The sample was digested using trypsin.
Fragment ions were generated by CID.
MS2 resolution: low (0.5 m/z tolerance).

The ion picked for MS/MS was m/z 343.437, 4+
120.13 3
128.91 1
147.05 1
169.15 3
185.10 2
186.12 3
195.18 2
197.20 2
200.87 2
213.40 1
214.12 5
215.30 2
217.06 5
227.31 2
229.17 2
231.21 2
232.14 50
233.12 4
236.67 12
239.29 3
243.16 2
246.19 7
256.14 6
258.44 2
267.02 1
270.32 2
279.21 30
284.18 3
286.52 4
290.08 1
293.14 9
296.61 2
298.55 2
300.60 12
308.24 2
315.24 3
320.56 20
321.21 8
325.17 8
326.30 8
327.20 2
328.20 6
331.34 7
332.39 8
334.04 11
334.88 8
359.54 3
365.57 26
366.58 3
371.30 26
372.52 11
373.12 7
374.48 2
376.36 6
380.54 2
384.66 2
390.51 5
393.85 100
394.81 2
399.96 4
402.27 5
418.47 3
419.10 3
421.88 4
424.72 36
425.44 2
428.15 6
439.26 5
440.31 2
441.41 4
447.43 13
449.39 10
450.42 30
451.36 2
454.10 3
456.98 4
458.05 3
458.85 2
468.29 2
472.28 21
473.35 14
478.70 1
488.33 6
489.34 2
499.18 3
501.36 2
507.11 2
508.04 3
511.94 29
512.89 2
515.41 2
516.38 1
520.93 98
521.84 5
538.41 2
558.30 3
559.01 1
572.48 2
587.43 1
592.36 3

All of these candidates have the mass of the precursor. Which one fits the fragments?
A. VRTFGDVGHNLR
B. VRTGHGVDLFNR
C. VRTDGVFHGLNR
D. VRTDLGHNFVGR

Final answer: D, VRTDLGHNFVGR. Number of matched b and y ions: 12 for A, 10 for B, 16 for C and 26 for D.

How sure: near certain, 99%
Peak assignments: y2 = 232.14, y5 = 592.36, y6²⁺ = 365.57, y7²⁺ = 393.85, y8²⁺ = 450.42, y8³⁺ = 300.60, y11³⁺ = 424.72, b2 = 256.14, b4 = 472.28, b4²⁺ = 236.67, b5²⁺ = 293.14, b8²⁺ = 447.43, b9²⁺ = 520.93, b9-H2O²⁺ = 511.94, immonium F = 120.13